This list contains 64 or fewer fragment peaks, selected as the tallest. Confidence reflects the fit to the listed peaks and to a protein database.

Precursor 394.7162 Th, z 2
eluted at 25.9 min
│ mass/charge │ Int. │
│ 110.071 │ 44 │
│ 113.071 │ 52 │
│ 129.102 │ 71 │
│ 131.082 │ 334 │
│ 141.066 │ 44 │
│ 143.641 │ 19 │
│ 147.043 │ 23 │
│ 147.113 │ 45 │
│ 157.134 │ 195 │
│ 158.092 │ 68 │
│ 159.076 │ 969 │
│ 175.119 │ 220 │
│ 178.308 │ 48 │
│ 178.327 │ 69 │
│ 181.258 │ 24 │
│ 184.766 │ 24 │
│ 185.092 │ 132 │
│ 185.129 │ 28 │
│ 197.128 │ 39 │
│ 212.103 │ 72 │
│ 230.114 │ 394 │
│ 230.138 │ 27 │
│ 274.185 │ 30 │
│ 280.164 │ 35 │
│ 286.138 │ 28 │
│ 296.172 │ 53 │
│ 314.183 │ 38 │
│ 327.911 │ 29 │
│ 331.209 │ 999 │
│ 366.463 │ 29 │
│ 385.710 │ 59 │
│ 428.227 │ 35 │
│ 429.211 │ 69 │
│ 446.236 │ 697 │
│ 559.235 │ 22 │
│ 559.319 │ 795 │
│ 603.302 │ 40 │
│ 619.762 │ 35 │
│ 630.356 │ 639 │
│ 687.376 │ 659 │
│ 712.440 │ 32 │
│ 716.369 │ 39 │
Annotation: [(131.082, "a2"), (141.066, "b2-H2O"), (157.134, "internal AL-CO"), (158.092, "y1-NH3"), (159.076, "b2"), (175.119, "y1"), (185.129, "internal AL"), (212.103, "b3-H2O"), (230.114, "b3"), (274.185, "y2"), (280.164, "y5^2"), (286.138, "internal LDG"), (314.183, "y3-NH3"), (331.209, "y3"), (385.710, "precursor-H2O^2"), (428.227, "y4-H2O"), (429.211, "y4-NH3"), (446.236, "y4"), (559.319, "y5"), (630.356, "y6"), (687.376, "y7")]
Plausible peptides:
#1 TGALDGVR (prob. 0.99)
Modifications: none
Calculated mass: 787.4188 Da
Mass error: -1.2 ppm
Cleavages seen: 7 of 7
Protein: Uroporphyrin-III C-methyltransferase (FGENESH: predicted gene_14.267, A0A0K3CUD8)
Observed mass: 787.418 Da
Residues the ladder does not order: none

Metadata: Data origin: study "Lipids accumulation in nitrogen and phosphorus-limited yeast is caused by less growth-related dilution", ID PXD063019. Organisms in this study: Yarrowia lipolytica and Rhodotorula toruloides. The sample: strain: IFO0880; material: cells; method: label-free data-dependent acquisition, Orbitrap Fusion Lumos. Digestion protease: trypsin. Ions fragmented via HCD.